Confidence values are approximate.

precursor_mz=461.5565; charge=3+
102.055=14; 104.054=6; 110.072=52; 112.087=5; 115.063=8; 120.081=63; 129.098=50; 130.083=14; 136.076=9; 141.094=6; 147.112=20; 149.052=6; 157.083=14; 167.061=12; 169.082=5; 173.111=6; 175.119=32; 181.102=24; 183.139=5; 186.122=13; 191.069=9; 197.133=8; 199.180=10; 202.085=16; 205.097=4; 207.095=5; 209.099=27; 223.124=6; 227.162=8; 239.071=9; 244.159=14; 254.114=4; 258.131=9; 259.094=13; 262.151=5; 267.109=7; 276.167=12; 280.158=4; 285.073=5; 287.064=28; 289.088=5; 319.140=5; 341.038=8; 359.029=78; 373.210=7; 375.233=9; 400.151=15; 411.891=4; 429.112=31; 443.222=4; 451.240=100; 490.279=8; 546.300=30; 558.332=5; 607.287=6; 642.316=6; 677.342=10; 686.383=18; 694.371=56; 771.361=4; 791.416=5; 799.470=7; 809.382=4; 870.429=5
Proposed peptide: C[+45.9877]HLLVEHETQK
Match confidence: very likely, 90%
Mods: methylthio (MMTS) blocking on C1
Mass error: -0.4 ppm
Matched intensity: 15%
Backbone bonds with an ion: 7 of 10
Protein: non-specific serine/threonine protein kinase (SLK, E1BQV7)
Neutral mass: 1381.648 Da
Order not fixed by the main ion series: H7-Q10
Annotation: immonium H at 110.072; b2 at 287.064; y1 at 147.112; b3 at 400.151; immonium E at 102.055; y5 at 642.316; y7 at 870.429; y10+++ at 411.891; y6 at 771.361

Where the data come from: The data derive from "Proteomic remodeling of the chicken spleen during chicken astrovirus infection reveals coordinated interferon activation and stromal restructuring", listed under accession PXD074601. The sample derives from Gallus gallus. Sample details: strain: specific-pathogen-free White Leghorn; material: spleen; time: 4 days post-infection. The digest was prepared with trypsin. Measured on Q Exactive.